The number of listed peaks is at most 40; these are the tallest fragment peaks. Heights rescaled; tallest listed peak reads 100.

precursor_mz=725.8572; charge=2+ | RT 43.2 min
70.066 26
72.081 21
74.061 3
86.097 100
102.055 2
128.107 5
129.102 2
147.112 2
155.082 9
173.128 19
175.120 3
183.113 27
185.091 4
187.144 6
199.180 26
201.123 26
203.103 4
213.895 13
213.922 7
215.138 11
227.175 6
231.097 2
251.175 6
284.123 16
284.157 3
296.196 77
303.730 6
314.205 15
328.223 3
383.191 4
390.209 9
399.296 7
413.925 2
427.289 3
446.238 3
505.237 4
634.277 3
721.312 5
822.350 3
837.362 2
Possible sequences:
  VTLISDTSEDTNR: secure, 99%
Explained intensity: 76% | Backbone bonds with an ion: 9 of 12
Ion assignments: 72.081 imm. V, 74.061 imm. T, 86.097 imm. L/I, 102.055 imm. E, 173.128 a2, 175.120 y1, 183.113 b2-H2O, 187.144 int(TL-CO), 199.180 int(LI-CO), 201.123 b2, 215.138 int(TL), 227.175 int(LI), 296.196 b3-H2O, 314.205 b3, 328.223 int(TLI), 390.209 y3, 399.296 a4, 427.289 b4, 505.237 y4, 634.277 y5, 721.312 y6, 822.350 y7

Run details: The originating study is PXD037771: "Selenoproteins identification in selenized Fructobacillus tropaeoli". This one is from Fructobacillus tropaeoli. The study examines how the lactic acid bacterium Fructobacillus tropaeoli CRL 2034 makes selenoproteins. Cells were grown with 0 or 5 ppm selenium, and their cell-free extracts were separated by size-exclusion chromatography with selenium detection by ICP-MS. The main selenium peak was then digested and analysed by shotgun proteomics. Protease used: trypsin. Precursors were fragmented using HCD; instrument: Q Exactive HF.